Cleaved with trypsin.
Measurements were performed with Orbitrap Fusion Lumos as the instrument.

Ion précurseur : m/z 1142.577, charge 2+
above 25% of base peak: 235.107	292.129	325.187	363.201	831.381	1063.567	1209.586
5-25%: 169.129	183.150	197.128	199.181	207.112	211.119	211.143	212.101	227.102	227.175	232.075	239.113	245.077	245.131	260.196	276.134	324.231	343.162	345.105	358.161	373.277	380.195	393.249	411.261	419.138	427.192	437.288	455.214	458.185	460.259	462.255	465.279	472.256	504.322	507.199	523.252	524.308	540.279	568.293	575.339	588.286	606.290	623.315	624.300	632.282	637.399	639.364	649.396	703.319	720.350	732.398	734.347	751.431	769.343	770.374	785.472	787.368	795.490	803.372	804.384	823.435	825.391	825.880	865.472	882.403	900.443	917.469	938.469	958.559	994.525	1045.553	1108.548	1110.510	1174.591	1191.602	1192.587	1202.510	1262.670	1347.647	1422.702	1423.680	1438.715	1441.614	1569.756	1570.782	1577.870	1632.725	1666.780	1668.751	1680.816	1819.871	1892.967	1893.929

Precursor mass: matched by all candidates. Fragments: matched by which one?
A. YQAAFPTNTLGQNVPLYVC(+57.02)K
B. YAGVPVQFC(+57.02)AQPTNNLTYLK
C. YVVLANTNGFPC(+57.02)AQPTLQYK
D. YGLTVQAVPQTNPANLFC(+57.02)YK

Choice B, YAGVPVQFC(+57.02)AQPTNNLTYLK. Counting the matched b and y ions gives 1 for A, 12 for B, 1 for C and 0 for D.

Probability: 0.99
Fragment matches:
- y2, 260.196
- y4, 524.308
- y5, 637.399
- y6, 751.431
- y7, 865.472
- y9, 1063.567
- y11, 1262.670
- y12, 1422.702
- y13, 1569.756
- y16, 1893.929
- b2, 235.107
- b3, 292.129
- y9-H2O, 1045.553
- y10-NH3, 1174.591
- y11-NH3++, 623.315
- y14-NH3, 1680.816
- y16-H2O++, 938.469
- a2, 207.112
- internal-PVQ, 325.187
- internal-PTNN, 427.192
- internal-PVQF, 472.256
- internal-QFC(+57.02)A, 507.199
- internal-PTNNL, 540.279
- internal-PVQFC(+57.02), 632.282
- internal-PVQFC(+57.02)A, 703.319